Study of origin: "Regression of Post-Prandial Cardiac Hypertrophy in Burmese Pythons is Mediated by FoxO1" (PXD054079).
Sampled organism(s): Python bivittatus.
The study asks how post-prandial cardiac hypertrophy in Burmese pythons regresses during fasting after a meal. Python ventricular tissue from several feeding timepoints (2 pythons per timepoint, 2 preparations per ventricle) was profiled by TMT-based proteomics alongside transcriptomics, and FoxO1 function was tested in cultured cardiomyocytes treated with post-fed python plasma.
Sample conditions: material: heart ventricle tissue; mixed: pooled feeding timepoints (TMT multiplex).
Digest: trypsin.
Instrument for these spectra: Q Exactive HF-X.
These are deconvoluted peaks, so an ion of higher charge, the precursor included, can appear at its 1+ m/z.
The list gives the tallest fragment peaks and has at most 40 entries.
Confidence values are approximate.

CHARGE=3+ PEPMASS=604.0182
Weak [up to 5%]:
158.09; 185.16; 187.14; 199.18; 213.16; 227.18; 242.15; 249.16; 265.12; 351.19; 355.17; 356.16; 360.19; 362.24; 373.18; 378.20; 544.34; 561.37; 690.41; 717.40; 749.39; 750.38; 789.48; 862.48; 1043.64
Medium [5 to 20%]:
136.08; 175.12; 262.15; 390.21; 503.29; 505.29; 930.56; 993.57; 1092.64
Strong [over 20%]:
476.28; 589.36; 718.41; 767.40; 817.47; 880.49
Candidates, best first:
  (+304.21)-GNLEVLLYTIQSR (prob. 99%)
Elemental formula: C75[13C]7H137N19[15N]2O24
Backbone bonds with an ion: 11 of 12
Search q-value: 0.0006
From protein: Spectrin beta chain, erythrocytic-like (LOC103067093, A0A9F2WA83)
Residues: 81-93
Taxon: Python bivittatus
Precursor neutral mass: 1809.033 Da
Residues whose order the peaks leave open: Y8-T9
Fragment annotation: 136.08 [imm(Y)]; 158.09 [y1-NH3]; 175.12 [y1]; 185.16 [internal VL-CO]; 199.18 [internal LL-CO]; 213.16 [internal VL]; 227.18 [internal LL]; 242.15 [internal IQ]; 262.15 [y2]; 265.12 [internal YT]; 360.19 [internal LYT-H2O]; 362.24 [b1]; 373.18 [y3-NH3]; 378.20 [internal LYT]; 390.21 [y3]; 476.28 [b2]; 503.29 [y4]; 561.37 [a3]; 589.36 [b3]; 690.41 [a4]; 718.41 [b4]; 749.39 [y6-H2O]; 750.38 [y6-NH3]; 767.40 [y6]; 789.48 [a5]; 817.47 [b5]; 862.48 [y7-H2O]; 880.49 [y7]; 930.56 [b6]; 993.57 [y8]; 1043.64 [b7]; 1092.64 [y9]